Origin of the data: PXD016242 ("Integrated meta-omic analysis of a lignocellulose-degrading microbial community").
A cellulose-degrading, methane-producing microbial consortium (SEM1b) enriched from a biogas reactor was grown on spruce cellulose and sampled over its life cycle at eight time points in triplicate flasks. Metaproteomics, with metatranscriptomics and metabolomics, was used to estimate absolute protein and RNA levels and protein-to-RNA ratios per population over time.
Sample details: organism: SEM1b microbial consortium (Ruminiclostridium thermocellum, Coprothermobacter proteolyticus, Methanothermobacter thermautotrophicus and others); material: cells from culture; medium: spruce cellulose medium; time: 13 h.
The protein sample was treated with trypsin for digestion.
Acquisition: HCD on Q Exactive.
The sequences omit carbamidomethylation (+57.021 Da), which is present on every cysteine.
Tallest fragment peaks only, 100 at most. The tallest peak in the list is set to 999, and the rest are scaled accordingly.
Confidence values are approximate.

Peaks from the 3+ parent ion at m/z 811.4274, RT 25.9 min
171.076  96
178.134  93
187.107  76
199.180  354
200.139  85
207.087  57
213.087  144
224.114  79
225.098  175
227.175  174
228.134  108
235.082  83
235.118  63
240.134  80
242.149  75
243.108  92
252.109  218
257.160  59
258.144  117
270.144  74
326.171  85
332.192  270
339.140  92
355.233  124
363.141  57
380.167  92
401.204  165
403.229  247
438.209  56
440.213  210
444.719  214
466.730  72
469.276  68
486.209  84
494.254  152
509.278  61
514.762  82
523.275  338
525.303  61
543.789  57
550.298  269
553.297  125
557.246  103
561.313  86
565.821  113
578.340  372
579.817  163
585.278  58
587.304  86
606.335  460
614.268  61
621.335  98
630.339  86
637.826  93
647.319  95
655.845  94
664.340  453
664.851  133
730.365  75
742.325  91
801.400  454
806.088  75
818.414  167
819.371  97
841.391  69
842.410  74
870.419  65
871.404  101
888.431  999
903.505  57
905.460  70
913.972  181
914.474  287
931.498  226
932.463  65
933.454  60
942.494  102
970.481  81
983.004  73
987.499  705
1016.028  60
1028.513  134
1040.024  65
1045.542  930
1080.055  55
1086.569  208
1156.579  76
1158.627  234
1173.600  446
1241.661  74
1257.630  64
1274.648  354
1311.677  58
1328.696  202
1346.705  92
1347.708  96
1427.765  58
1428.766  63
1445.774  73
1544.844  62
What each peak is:
332.192,y3
403.229,y4
550.298,y5
664.340,y6
801.400,y7
401.204,y7^2
888.431,y8
444.719,y8^2
987.499,y9
494.254,y9^2
1086.569,y10
543.789,y10^2
1173.600,y11
587.304,y11^2
1274.648,y12
637.826,y12^2
913.972,y17^2
227.175,b2
355.233,b3
469.276,b4
606.335,b5
818.414,b7
931.498,b8
1045.542,b9
523.275,b9^2
1158.627,b10
579.817,b10^2
630.339,b11^2
1346.705,b12
1445.774,b13
1544.844,b14
257.160,y2-H2O
258.144,y2-NH3
647.319,y6-NH3
870.419,y8-H2O
871.404,y8-NH3
970.481,y9-NH3
1156.579,y11-NH3
1257.630,y12-NH3
905.460,y17-NH3^2
914.474,b8-NH3
1028.513,b9-NH3
514.762,b9-NH3^2
1241.661,b11-H2O
621.335,b11-H2O^2
1328.696,b12-H2O
664.851,b12-H2O^2
1427.765,b13-H2O
199.180,a2
578.340,a5
903.505,a8
187.107,int(SV)
200.139,int(IN-CO)
207.087,int(SH-H2O)
213.087,int(PD)
224.114,int(NH-CO)
225.098,int(SH)
228.134,int(IN)
235.118,int(HP)
242.149,int(LQ)
243.108,int(QN)
252.109,int(NH)
326.171,int(PDI)
339.140,int(SHN)
380.167,int(QNH)
438.209,int(VSHN)
440.213,int(PDIN)
486.209,int(SHNF)
553.297,int(PDINI)
1347.708,b12 13C
1428.766,b13-H2O 13C
Ranked matches:
- LLQNHPDINITSVVSHNFAGQK [0.99]
PTMs: none
Formula: C107H170N32O33
Precursor mass error: -0.2 ppm
Bond coverage: 17 of 21
Protein: N-acetyl-gamma-glutamyl-phosphate reductase (argC, A3DGK5)
Residues: 20-41
Protein's organism: Acetivibrio thermocellus
Measured neutral mass: 2431.260 Da